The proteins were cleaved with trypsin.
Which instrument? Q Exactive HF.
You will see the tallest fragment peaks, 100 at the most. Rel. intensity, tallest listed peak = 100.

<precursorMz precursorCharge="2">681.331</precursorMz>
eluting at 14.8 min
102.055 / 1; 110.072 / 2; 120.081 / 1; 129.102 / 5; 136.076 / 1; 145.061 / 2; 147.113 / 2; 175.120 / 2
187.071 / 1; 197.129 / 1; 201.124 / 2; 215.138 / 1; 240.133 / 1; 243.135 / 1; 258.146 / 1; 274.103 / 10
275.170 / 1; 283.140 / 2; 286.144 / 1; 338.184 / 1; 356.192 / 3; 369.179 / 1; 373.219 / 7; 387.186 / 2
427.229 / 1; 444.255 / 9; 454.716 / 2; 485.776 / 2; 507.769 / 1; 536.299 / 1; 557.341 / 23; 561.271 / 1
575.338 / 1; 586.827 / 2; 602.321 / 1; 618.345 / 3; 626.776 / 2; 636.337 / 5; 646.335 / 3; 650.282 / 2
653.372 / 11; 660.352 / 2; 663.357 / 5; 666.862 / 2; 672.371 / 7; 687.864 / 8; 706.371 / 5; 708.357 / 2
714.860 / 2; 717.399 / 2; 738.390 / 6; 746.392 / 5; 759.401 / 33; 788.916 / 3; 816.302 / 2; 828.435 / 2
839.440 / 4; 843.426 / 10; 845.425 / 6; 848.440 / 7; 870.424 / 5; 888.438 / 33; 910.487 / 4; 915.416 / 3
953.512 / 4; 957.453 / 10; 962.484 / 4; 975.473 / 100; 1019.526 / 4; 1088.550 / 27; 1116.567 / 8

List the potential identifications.
  SGELSESDIAPTR [99%]

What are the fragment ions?
102.055 Imm-E | 145.061 b2+ | 175.120 y1+ | 187.071 int(GE) | 201.124 int(LS) | 215.138 int(EL-CO) | 243.135 int(EL) | 274.103 b3+ | 356.192 y3-NH3+ | 369.179 b4-H2O+ | 373.219 y3+ | 387.186 b4+ | 427.229 y4-NH3+ | 444.255 y4+ | 557.341 y5+ | 672.371 y6+ | 759.401 y7+ | 870.424 y8-H2O+ | 888.438 y8+ | 957.453 y9-H2O+ | 975.473 y9+ | 1088.550 y10+

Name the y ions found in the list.
y1, y3, y4, y5, y6, y7, y8, y9 and y10.

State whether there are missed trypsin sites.
No, none.

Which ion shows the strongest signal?
The ion y9+ accounts for m/z 975.473: the last 9 residues (SESDIAPTR), charge 1+.